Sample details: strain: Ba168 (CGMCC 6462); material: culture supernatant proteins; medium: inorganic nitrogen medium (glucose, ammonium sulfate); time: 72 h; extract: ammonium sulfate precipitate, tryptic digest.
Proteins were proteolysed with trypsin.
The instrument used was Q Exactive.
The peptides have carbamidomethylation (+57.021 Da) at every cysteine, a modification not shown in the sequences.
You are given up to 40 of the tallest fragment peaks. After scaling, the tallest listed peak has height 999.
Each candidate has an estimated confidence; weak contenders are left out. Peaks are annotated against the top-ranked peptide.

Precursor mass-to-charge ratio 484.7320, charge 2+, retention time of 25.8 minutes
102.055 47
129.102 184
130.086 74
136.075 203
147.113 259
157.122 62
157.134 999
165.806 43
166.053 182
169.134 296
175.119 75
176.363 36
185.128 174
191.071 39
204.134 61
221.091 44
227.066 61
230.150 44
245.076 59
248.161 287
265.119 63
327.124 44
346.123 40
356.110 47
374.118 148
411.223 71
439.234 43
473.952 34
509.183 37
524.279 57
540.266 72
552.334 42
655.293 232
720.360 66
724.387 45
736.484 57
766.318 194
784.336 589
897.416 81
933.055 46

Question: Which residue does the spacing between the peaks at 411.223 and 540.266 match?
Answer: Observed difference: 129.043. Matching residue: glutamate (E). Residue mass: 129.043.

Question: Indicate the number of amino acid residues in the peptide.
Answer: 8 amino acid residues.

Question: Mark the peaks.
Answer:
Imm-E 102.055
y1-H2O+ 129.102
y1-NH3+ 130.086
Imm-Y 136.075
y1+ 147.113
a2+ 157.134
b2+ 185.128
internal-ED-H2O 227.066
y2-H2O+ 230.150
internal-ED 245.076
y2+ 248.161
internal-YT 265.119
internal-EDE-H2O 356.110
internal-EDE 374.118
y3+ 411.223
internal-DEYT 509.183
y4+ 540.266
y5+ 655.293
y6-H2O+ 766.318
y6+ 784.336
y7+ 897.416

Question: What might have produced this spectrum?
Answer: ALEDEYTK (very strong)

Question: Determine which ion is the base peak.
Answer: The identity of the m/z 157.134 peak is a2+: the first 2 residues (AL), charge 1+, minus CO.